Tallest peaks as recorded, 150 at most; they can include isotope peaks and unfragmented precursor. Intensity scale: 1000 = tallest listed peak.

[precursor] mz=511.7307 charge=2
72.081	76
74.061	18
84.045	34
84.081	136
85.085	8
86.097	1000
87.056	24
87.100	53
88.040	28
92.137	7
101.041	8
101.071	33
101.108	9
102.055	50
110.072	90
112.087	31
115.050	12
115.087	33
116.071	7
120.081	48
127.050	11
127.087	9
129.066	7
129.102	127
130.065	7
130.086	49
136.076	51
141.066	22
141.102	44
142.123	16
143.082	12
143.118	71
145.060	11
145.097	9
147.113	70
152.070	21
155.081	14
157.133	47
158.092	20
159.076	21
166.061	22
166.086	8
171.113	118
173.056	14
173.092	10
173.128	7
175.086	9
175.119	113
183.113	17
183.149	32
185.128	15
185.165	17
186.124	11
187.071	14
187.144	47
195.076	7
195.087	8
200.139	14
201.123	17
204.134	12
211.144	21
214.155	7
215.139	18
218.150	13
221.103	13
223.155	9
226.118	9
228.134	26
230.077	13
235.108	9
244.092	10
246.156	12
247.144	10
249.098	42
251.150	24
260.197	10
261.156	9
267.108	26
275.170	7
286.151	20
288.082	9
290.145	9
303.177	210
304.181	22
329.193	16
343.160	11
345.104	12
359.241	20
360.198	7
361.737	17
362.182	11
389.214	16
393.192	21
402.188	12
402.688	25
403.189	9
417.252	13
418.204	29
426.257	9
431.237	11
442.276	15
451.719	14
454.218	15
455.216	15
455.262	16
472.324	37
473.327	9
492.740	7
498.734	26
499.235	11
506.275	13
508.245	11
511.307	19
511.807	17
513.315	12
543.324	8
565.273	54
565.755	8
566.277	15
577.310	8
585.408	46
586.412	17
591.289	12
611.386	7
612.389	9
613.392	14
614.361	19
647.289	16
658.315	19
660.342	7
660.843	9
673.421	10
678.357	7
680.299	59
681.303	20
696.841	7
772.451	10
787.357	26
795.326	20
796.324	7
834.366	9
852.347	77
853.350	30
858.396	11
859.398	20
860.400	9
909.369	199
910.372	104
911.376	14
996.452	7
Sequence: LGGDDFDQR
Confidence in the match: 0.99
Modifications: none | Chemical formula: C42H63N13O17 | Calculated monoisotopic mass: 1021.4465 Da | Mass error: +0.4 ppm | Matched intensity: 54% | Cleavages seen: 8 of 8 | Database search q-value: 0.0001 | Observed mass: 1021.447 Da
Peak labels:
m/z 175.119: y(1) +R
m/z 303.177: y(2) +Q
m/z 418.204: y(3) +D
m/z 565.273: y(4) +F
m/z 680.299: y(5) +D
m/z 795.326: y(6) +D
m/z 852.347: y(7) +G
m/z 909.369: y(8) +G
m/z 171.113: b(2) +LG
m/z 228.134: b(3) +G
m/z 343.160: b(4) +D
m/z 158.092: y(1)-17
m/z 286.151: y(2)-17
m/z 143.118: a(2)
m/z 200.139: a(3)
m/z 87.056: int. GG-28
m/z 115.050: int. GG
m/z 145.060: int. GD-28
m/z 173.056: int. GD
m/z 230.077: int. GGD
m/z 244.092: int. DQ
m/z 288.082: int. GDD
m/z 345.104: int. GGDD
m/z 84.045: imm(Q-17)
m/z 86.097: imm(L/I)
m/z 88.040: imm(D)
m/z 101.071: imm(Q)
m/z 112.087: imm(R-17)
m/z 120.081: imm(F)
m/z 87.100: imm(L/I) iso1
m/z 304.181: y(2) iso1
m/z 566.277: y(4) iso1
m/z 681.303: y(5) iso1
m/z 796.324: y(6) iso1
m/z 853.350: y(7) iso1
m/z 910.372: y(8) iso1
m/z 911.376: y(8) iso2

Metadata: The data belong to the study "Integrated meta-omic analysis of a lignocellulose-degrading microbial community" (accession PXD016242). The sample: organism: SEM1b microbial consortium (Ruminiclostridium thermocellum, Coprothermobacter proteolyticus, Methanothermobacter thermautotrophicus and others); material: cells from culture; medium: spruce cellulose medium; time: 23 h. The protease used was trypsin. MS2 spectra: HCD, acquired on Q Exactive.